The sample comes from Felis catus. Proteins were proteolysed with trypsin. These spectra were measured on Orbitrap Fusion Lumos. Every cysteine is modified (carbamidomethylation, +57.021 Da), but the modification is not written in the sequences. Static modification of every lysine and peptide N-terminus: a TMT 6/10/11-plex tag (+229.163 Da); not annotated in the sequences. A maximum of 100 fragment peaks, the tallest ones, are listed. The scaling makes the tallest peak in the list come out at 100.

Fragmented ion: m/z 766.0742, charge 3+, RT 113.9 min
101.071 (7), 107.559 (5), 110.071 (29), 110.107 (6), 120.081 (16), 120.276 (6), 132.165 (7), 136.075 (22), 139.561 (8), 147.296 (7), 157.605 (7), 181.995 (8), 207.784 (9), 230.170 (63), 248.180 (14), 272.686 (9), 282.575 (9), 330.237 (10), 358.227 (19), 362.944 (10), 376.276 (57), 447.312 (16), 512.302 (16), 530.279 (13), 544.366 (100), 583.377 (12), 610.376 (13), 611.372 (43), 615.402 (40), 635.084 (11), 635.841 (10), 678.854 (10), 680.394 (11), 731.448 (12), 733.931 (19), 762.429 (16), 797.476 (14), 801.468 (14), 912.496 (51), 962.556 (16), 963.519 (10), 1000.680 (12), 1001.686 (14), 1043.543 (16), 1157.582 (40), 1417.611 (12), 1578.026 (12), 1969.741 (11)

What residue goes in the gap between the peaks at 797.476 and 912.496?
It works out to 115.020, which fits aspartate (D) (residue mass 115.027).

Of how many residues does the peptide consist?
Residues: 18.

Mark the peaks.
y1 (376.276) | y2 (447.312) | y3 (544.366) | y3++ (272.686) | y4 (615.402) | b2 (358.227) | b4 (512.302) | b5 (611.372) | b7 (797.476) | b8 (912.496) | b9 (1043.543) | b10 (1157.582) | y7-CH4SO (962.556) | b6-H2O (680.394) | a2 (330.237) | a5 (583.377) | imm. Y (136.075) | intact tag (230.170)

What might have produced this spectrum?
GAPGVSVDMNITYM(+15.99)APAK (confidence 99%)